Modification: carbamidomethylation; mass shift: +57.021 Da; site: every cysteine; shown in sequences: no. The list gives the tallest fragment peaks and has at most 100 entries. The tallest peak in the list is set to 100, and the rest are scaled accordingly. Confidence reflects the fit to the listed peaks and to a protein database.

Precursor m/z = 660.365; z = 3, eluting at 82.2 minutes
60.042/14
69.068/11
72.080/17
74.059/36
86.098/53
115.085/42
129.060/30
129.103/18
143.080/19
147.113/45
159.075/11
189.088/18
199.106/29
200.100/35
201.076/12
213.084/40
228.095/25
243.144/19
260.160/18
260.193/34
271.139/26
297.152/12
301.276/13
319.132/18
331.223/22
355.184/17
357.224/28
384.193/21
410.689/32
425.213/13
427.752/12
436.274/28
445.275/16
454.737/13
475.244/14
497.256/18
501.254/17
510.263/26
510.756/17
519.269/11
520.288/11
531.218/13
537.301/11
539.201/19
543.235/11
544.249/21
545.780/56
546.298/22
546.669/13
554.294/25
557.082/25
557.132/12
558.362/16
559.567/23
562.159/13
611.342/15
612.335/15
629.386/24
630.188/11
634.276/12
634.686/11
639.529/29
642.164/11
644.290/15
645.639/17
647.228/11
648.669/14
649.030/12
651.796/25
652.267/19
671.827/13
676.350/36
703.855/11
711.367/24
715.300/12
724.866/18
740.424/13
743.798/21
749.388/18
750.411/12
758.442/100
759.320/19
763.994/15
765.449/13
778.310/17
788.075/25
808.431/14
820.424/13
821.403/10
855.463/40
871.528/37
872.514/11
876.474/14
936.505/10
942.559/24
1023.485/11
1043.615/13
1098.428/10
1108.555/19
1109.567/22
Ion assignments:
- y1 +K, 147.113
- y1^2+, 74.059
- y2 +L, 260.193
- y4 +NA, 445.275
- y5 +L, 558.362
- y6 +A, 629.386
- y7 +E, 758.442
- y8 +I, 871.528
- y8^2+, 436.274
- y9 +A, 942.559
- y10 +T, 1043.615
- b2 +AA, 143.080
- b3 +G, 200.100
- b4 +A, 271.139
- b11^2+, 519.269
- b12 +A, 1108.555
- b15^2+ +IEA, 711.367
- y1-H2O, 129.103
- y7-H2O, 740.424
- y8-NH3^2+, 427.752
- b11-H2O^2+, 510.263
- b11-NH3^2+, 510.756
- b12-H2O^2+, 545.780
- a2, 115.085
- a4, 243.144
- internal PKPDV, 537.301
- imm(V), 72.080
- imm(L/I), 86.098
- b12 isotope, 1109.567
Shortlist:
- AAGAPKPDVETAIEALNALK, probability 0.99
Calculated mass: 1978.0735 Da
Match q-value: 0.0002
Protein match: glycine--tRNA ligase (L484_013137, W9RM55)
Residues: 31-50

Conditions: The specimen is from Morus alba. Experimental condition: material: suspension culture cells; extract: total protein, phenol extraction, tryptic digest; time: 24 h. Digestion protease: trypsin. Fragmentation: CID; instrument: 6550 iFunnel Q-TOF LC/MS.